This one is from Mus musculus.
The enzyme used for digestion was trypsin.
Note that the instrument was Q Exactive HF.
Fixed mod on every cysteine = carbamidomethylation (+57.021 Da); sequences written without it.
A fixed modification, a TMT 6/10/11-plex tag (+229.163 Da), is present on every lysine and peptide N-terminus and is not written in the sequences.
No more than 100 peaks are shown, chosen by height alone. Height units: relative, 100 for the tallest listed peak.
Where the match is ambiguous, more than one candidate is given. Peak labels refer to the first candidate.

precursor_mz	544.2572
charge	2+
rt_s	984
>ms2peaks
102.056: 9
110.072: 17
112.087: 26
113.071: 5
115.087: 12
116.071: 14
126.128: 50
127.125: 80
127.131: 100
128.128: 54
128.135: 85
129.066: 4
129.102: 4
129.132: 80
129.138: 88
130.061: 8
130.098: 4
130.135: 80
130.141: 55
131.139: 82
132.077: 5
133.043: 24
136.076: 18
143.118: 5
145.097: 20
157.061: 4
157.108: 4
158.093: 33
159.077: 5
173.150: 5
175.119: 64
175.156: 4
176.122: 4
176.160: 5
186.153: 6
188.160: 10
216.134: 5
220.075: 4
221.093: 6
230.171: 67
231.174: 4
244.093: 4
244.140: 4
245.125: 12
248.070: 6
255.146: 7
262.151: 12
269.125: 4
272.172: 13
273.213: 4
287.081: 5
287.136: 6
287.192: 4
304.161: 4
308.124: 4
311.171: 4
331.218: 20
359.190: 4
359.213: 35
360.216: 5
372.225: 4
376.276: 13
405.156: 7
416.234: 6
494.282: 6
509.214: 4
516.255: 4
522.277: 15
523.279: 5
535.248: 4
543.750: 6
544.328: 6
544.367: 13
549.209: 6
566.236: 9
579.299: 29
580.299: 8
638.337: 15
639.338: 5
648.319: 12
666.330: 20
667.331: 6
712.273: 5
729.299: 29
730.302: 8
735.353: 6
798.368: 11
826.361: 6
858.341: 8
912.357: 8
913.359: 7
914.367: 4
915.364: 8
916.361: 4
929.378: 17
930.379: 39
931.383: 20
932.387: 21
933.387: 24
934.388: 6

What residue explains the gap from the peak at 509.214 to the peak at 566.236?
Taking the difference yields 57.022, in agreement with glycine (G), residue mass 57.021.

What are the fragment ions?
immonium E at 102.056, immonium R-NH3 at 112.087, tag reporter at 126.128, tag reporter at 127.125, tag reporter at 127.131, tag reporter at 128.128, tag reporter at 128.135, tag reporter at 129.132, tag reporter at 129.138, tag reporter at 130.135, tag reporter at 130.141, tag reporter at 131.139, immonium C(cam) at 133.043, immonium Y at 136.076, y1-H2O at 157.108, y1-NH3 at 158.093, y1 at 175.119, y1 M+1 at 176.122, whole tag at 230.171, whole tag M+1 at 231.174, y2-H2O at 244.140, y2-NH3 at 245.125, y2 at 262.151, internal YGS at 308.124, a1 at 331.218, b1 at 359.213, b1 M+1 at 360.216, y3-NH3 at 405.156, a2 at 494.282, y4 at 509.214, b2 at 522.277, b2 M+1 at 523.279, p-H2O²⁺ at 535.248, y5-NH3 at 549.209, y5 at 566.236, b3 at 579.299, b3 M+1 at 580.299, a4 at 638.337, a4 M+1 at 639.338, b4-H2O at 648.319, b4 at 666.330, b4 M+1 at 667.331, y6-NH3 at 712.273, y6 at 729.299, y6 M+1 at 730.302, a5 at 798.368, b5 at 826.361

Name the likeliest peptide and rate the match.
EYGSCSR
Reliability: high, 99%
Runners-up: none in contention

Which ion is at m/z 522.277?
m/z 522.277: b2, the first 2 residues (EY), charge 1+.

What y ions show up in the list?
y1, y2, y4, y5 and y6.

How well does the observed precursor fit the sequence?
The expected m/z is 544.2556, making the error +2.9 ppm.